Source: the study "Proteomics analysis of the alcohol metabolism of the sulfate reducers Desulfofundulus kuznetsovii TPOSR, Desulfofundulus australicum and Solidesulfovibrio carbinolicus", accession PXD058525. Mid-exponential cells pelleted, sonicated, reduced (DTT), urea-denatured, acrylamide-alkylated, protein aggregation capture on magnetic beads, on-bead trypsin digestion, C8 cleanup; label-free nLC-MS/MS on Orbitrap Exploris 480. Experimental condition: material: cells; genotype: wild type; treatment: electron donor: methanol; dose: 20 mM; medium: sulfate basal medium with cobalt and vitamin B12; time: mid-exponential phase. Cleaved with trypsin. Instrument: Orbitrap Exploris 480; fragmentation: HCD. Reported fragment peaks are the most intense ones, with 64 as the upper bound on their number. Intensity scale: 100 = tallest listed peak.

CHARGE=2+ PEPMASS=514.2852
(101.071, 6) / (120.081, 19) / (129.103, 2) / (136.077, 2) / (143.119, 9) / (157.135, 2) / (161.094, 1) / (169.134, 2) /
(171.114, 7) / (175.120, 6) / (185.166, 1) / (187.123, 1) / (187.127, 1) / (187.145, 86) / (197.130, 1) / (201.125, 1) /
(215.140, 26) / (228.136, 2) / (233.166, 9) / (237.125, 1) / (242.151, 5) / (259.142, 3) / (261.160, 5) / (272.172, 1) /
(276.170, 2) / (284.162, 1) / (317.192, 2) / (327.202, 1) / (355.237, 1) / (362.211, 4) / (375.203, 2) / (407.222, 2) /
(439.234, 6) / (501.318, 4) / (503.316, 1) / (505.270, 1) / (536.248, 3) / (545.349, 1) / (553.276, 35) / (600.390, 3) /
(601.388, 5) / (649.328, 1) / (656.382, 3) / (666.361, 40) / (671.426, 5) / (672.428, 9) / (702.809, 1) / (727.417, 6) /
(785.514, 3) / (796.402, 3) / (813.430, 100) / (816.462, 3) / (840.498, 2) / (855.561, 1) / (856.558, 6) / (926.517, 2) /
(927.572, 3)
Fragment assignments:
* 175.120 = y(1) +R
* 276.170 = y(2) +T
* 439.234 = y(3) +Y
* 553.276 = y(4) +N
* 666.361 = y(5) +L
* 813.430 = y(6) +F
* 407.222 = y(6)^2+
* 926.517 = y(7) +L
* 215.140 = b(2) +TL
* 362.211 = b(3) +F
* 259.142 = y(2)-NH3
* 536.248 = y(4)-NH3
* 649.328 = y(5)-NH3
* 796.402 = y(6)-NH3
* 197.130 = b(2)-H2O
* 187.145 = a(2)
* 228.136 = int LN
* 233.166 = int LF-CO
* 261.160 = int LF
* 375.203 = int FLN
* 120.081 = immonium F
* 136.077 = immonium Y
Candidate: TLFLNYTR (prob. 99%)
Modified residues: none | Calculated monoisotopic mass: 1026.5498 Da | Error: +5.8 ppm | Matched intensity: 77% | Bonds covered: 7 of 7 | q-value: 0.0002 | Source protein: DUF47 domain-containing protein (C3Y92_18225, A0A4P6HP62) | Location: 86-93 | Order not shown by the fragments: none
Probable co-eluting peptide: VAALAVALAAR, charge 2, m/z 513.33; its peaks: b(2) 171.114, b(3) 242.151, b(4) 355.237, y(5) 501.318, y(6) 600.390, y(7) 671.426